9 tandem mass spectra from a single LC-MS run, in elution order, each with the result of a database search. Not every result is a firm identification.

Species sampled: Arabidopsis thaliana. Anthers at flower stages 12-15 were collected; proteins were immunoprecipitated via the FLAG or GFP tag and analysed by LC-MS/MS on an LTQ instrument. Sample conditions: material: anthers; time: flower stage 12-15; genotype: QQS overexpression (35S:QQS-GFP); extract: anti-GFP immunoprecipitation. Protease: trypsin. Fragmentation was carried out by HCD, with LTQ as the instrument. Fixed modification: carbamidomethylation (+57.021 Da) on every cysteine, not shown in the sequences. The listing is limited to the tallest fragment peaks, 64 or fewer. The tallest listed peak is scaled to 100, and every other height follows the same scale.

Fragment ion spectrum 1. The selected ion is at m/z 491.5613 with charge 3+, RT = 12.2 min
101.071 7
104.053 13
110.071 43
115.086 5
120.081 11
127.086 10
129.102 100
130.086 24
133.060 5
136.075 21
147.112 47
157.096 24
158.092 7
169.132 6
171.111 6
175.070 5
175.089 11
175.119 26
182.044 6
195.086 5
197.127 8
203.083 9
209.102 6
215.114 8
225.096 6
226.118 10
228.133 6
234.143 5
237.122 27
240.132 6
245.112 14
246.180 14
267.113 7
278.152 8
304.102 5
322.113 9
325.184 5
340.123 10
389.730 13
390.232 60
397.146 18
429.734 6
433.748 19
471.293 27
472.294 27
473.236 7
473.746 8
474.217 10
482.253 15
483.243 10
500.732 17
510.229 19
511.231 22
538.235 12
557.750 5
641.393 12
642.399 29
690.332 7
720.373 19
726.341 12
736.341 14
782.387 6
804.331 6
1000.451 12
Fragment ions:
133.060: y1
538.235: y6
804.331: y8
1000.451: y10
500.732: y10^2
557.750: y11^2
157.096: b2
228.133: b3
129.102: a2
104.053: Imm-M
110.071: Imm-H
Leading candidate: GVAMNPVEHPHGGGN
How sure: strong
Precursor error: -0.4 ppm
Bonds covered: 7 of 14
Neutral mass: 1471.662 Da
Specificity: one end was not made by the enzyme

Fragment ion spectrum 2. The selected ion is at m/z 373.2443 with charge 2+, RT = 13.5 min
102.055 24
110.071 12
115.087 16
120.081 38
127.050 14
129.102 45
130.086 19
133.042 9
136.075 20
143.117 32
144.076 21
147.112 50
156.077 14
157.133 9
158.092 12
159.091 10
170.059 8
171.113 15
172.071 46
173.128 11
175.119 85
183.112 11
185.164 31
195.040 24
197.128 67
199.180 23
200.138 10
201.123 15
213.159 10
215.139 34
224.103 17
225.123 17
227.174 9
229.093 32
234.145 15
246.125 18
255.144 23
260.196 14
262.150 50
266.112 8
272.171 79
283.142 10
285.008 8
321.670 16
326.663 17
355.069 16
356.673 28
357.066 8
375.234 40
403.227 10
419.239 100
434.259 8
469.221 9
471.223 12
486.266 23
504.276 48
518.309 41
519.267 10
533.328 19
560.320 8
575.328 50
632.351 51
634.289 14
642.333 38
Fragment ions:
147.112: y1
260.196: y2
533.328: y5
213.159: b2
129.102: y1-H2O
130.086: y1-NH3
185.164: a2
Leading candidate: VLTATIK
How sure: very weak
Other contenders: VLVTVSK [very weak]
The fragments do not clearly separate these candidates.
Neutral mass: 744.474 Da

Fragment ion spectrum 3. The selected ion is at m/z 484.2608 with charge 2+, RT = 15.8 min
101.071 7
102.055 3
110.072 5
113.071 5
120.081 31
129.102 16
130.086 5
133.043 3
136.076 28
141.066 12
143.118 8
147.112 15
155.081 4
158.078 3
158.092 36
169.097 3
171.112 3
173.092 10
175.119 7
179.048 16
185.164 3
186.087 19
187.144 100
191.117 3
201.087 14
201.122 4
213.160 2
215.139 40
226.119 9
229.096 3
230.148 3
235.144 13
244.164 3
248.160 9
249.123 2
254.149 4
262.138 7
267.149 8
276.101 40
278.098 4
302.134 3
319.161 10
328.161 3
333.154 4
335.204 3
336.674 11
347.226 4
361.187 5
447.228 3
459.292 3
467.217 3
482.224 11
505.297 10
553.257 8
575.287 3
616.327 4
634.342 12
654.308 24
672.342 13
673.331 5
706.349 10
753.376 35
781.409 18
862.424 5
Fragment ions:
147.112: y1
262.138: y2
319.161: y3
482.224: y4
553.257: y5
654.308: y6
753.376: y7
215.139: b2
129.102: y1-H2O
130.086: y1-NH3
302.134: y3-NH3
187.144: a2
136.076: Imm-Y
Leading candidate: TLVTAYGDK
How sure: very strong
Precursor error: +5.0 ppm
Bonds covered: 7 of 8
Neutral mass: 966.507 Da
Specificity: one end was not made by the enzyme

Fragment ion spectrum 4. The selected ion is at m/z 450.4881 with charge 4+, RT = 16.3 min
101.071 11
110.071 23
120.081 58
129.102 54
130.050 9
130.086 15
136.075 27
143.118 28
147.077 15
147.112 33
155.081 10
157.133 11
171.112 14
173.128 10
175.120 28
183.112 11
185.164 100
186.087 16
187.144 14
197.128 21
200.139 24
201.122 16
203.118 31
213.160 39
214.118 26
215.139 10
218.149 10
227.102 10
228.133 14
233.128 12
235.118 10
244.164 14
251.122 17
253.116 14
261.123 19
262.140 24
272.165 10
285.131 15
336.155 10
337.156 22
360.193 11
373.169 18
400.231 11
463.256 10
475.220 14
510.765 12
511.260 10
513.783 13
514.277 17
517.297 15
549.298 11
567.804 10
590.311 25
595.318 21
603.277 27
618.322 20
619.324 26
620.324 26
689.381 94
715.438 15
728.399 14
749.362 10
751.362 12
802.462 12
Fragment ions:
147.112: y1
262.140: y2
595.318: y5
463.256: y8^2
513.783: y9^2
549.298: y10^2
261.123: b2
360.193: b3
475.220: b4
603.277: b5
129.102: y1-H2O
130.086: y1-NH3
590.311: y11-NH3^2
233.128: a2
101.071: Imm-Q
110.071: Imm-H
136.075: Imm-Y
Leading candidate: PYVDQVATTTKPHVDK
How sure: very strong
Precursor error: -1.6 ppm
Bonds covered: 10 of 15
Neutral mass: 1797.923 Da

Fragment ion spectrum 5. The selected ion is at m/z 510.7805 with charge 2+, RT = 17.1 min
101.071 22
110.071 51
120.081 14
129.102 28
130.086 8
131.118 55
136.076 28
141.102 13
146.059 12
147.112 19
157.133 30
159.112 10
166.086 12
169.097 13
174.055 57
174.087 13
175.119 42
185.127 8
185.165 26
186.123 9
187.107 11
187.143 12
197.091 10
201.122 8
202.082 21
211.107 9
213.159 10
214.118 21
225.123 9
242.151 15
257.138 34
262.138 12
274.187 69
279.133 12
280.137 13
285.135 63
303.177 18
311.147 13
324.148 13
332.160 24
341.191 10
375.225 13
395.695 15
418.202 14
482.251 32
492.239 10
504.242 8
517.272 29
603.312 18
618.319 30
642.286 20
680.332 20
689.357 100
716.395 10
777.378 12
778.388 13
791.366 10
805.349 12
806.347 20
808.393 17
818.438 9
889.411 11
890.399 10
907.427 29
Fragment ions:
175.119: y1
303.177: y3
418.202: y4
517.272: y5
680.332: y6
808.393: y7
213.159: b2
332.160: y6-NH3^2
791.366: y7-NH3
395.695: y7-H2O^2
185.165: a2
101.071: Imm-Q
136.076: Imm-Y
Leading candidate: LVQYVDAGR
How sure: strong
Precursor error: +6.3 ppm
Bonds covered: 6 of 8
Neutral mass: 1019.546 Da
Specificity: one end was not made by the enzyme

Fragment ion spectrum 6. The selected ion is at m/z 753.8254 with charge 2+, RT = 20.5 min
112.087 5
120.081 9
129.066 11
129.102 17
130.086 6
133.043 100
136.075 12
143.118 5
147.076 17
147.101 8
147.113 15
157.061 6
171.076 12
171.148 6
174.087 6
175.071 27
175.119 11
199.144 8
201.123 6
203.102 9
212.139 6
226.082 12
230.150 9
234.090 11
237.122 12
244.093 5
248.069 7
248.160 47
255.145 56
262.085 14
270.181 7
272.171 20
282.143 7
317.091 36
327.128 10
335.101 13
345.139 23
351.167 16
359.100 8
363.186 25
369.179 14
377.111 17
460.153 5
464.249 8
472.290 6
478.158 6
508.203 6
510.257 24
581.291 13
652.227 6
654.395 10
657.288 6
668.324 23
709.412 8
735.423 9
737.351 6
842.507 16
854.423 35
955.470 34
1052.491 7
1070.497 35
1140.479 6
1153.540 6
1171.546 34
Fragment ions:
147.113: y1
248.160: y2
363.186: y3
510.257: y4
581.291: y5
668.324: y6
854.423: y8
955.470: y9
1070.497: y10
1171.546: y11
175.071: b2
335.101: b3
652.227: b6
129.102: y1-H2O
130.086: y1-NH3
230.150: y2-H2O
737.351: y7-H2O
369.179: y7-H2O^2
1052.491: y10-H2O
1153.540: y11-H2O
657.288: y12-H2O^2
157.061: b2-H2O
317.091: b3-H2O
147.076: a2
201.123: internal TV
234.090: internal CT-CO
248.069: internal SC
262.085: internal CT
359.100: internal CTD-H2O
377.111: internal CTD
478.158: internal CTDT
120.081: Imm-F
133.043: Imm-C(cam)
Leading candidate: SSCTDTVSSAFDTK at M+1
How sure: very strong
Bonds covered: 11 of 13
Neutral mass: 1505.636 Da (M+1 peak)

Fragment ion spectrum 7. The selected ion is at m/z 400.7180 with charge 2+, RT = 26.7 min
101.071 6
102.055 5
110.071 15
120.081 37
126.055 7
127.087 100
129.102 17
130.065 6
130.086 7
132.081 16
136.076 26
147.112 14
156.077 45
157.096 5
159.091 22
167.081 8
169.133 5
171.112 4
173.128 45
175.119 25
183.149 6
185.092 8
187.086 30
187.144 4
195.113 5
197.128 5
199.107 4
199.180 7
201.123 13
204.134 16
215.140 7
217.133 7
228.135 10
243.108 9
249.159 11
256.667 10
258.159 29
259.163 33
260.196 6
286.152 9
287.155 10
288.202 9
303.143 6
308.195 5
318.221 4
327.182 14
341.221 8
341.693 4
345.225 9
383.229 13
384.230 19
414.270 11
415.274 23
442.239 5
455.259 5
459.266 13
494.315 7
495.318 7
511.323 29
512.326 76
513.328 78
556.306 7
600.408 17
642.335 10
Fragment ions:
156.077: y1
243.108: y2
455.259: y4
228.135: y4^2
556.306: y5
327.182: y6^2
217.133: a2
110.071: Imm-H
120.081: Imm-F
Leading candidate: FPTLVSH
How sure: strong
Precursor error: -1.7 ppm
Bonds covered: 5 of 6
Neutral mass: 799.421 Da
Specificity: one end was not made by the enzyme

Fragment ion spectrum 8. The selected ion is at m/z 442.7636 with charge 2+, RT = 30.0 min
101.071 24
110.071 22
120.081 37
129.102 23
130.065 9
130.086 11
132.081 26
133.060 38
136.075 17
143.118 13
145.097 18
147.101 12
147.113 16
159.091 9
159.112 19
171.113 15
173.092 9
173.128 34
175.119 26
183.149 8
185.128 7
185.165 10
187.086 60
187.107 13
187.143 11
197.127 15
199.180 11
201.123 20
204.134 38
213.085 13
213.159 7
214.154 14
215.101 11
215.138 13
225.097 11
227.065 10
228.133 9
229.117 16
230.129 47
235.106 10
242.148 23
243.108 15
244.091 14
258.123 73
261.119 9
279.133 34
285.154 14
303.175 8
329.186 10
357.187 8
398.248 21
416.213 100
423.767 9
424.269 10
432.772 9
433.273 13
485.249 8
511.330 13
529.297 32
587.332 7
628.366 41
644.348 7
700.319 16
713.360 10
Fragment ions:
133.060: y1
261.119: y2
171.113: b2
243.108: y2-H2O
244.091: y2-NH3
143.118: a2
101.071: Imm-Q
Leading candidate: IGVQIIQN
How sure: moderate
Neutral mass: 883.513 Da

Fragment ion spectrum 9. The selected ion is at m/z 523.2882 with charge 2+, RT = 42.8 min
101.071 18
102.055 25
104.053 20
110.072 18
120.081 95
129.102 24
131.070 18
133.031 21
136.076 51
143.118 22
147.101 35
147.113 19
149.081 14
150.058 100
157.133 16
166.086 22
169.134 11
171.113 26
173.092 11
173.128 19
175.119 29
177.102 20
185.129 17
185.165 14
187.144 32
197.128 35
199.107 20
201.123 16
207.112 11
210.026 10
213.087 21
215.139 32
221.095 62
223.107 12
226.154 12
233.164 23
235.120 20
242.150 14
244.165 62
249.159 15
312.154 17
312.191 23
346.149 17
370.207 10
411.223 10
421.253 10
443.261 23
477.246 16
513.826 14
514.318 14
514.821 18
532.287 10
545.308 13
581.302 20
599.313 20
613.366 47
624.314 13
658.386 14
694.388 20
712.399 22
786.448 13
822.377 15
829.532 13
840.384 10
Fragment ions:
150.058: y1
221.095: y2
171.113: b2
242.150: b3
370.207: b5
599.313: b8
712.399: b9
581.302: b8-H2O
694.388: b9-H2O
143.118: a2
104.053: Imm-M
Leading candidate: LGAGATAGIIAM
How sure: very strong
Precursor error: -1.8 ppm
Bonds covered: 7 of 11
Neutral mass: 1044.562 Da
Specificity: one end was not made by the enzyme